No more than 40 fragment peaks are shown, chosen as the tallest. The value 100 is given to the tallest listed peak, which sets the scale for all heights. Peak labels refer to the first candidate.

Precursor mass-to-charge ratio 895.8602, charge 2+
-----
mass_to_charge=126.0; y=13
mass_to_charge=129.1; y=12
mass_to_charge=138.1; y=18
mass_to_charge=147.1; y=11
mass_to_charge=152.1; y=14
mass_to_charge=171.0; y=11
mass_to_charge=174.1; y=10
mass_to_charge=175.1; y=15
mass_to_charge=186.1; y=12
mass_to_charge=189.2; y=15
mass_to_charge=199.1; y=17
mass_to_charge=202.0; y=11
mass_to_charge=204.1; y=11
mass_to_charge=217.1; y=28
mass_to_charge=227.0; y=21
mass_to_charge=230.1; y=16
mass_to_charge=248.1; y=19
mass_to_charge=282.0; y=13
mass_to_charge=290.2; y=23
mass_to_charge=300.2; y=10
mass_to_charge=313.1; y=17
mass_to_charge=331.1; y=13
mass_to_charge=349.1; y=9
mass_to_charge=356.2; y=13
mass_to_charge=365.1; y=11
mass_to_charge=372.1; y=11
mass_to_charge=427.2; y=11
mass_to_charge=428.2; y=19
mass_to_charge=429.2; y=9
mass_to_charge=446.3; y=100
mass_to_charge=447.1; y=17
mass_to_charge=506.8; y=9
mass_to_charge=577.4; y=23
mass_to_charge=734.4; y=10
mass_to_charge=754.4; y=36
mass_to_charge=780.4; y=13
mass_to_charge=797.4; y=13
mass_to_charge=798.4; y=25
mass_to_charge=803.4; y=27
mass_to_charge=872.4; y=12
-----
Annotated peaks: y1-H2O = 129.1; y1 = 147.1; a2 = 189.2; b2-H2O = 199.1; b2 = 217.1; y2 = 248.1; b3-H2O = 313.1; b3 = 331.1; y3 = 349.1; y4 = 446.3; y4 M+1 = 447.1; y5 = 577.4; b7 = 734.4; y7 = 803.4; y8-H3PO4 = 872.4
First choice: SENSSTQSS(ph)PEMPTTK 0.85; SENSSTQS(ph)SPEMPTTK 0.10
Too few site-determining ions to place the modification firmly.
Intensity explained: 47%
Cleavages seen: 9 of 15
Precursor neutral mass: 1789.706 Da

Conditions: Derived from Mus musculus. Analysis was carried out on Orbitrap Fusion Lumos. Fragment m/z values are accurate only to about 0.5.